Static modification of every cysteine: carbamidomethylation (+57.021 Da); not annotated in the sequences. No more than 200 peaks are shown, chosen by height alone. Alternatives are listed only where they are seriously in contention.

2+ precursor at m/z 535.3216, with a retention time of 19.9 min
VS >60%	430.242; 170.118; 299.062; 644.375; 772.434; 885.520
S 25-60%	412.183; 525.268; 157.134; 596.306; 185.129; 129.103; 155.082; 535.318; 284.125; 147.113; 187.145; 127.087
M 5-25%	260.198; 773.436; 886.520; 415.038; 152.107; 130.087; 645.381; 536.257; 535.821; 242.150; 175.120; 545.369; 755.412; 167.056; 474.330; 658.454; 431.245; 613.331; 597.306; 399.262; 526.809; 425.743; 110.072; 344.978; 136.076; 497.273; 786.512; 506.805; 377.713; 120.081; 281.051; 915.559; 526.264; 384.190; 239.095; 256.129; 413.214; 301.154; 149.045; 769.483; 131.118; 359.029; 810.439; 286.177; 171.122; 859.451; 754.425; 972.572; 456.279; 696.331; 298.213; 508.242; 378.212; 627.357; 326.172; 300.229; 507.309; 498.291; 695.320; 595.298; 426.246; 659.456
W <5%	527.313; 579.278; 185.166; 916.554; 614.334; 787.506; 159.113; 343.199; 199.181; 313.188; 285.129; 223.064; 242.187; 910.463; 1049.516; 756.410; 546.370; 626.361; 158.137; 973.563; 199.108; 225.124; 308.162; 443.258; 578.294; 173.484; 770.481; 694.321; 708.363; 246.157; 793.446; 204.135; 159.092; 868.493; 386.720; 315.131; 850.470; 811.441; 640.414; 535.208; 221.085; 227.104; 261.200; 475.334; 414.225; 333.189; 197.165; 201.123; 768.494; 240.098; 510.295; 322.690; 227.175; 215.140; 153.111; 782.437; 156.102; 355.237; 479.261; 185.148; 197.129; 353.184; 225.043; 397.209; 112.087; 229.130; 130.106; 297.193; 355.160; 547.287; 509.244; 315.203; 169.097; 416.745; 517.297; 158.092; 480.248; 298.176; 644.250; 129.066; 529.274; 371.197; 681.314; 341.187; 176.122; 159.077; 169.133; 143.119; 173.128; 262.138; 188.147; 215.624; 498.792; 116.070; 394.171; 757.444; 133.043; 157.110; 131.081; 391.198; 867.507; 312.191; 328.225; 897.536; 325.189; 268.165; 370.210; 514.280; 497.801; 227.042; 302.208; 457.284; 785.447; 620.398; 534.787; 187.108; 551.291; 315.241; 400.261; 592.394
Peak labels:
175.120,y1
246.157,y2
333.189,y3
430.242,y4
215.624,y4++
644.375,y5
322.690,y5++
772.434,y6
386.720,y6++
885.520,y7
443.258,y7++
185.129,b2
298.213,b3
157.110,y1-H2O
158.092,y1-NH3
229.130,y2-NH3
413.214,y4-NH3
626.361,y5-H2O
754.425,y6-H2O
755.412,y6-NH3
377.713,y6-H2O++
867.507,y7-H2O
868.493,y7-NH3
312.191,b5-NH3++
157.134,a2
526.809,precursor-NH3++
256.129,int PSA
355.237,int LLQ
112.087,immonium R-NH3
158.137,a2 isotope
176.122,y1 isotope
378.212,y6-H2O++ isotope
431.245,y4 isotope
527.313,precursor-NH3++ isotope
645.381,y5 isotope
756.410,y6-NH3 isotope
773.436,y6 isotope
886.520,y7 isotope
Candidates, best first:
1) ALLQK(+86.04)PSAR - probable
Modified residues: hydroxyisobutyrylation on K5
Molecular formula: C47H84N14O14
Monoisotopic mass: 1068.6291 Da
Mass error: -0.5 ppm
Share of listed intensity explained: 31%
Bonds covered: 7 of 8
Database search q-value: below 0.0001
Protein: Metabotropic glutamate receptor 2 (Grm2, Q14BI2)
Protein positions: 256-264
Taxon: Mus musculus
Order not shown by the fragments: A1-L2

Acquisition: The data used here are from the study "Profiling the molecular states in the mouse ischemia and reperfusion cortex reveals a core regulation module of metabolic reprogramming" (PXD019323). Sample organism: Mus musculus. Protease used: trypsin. Spectra were recorded on Q Exactive Plus using HCD fragmentation.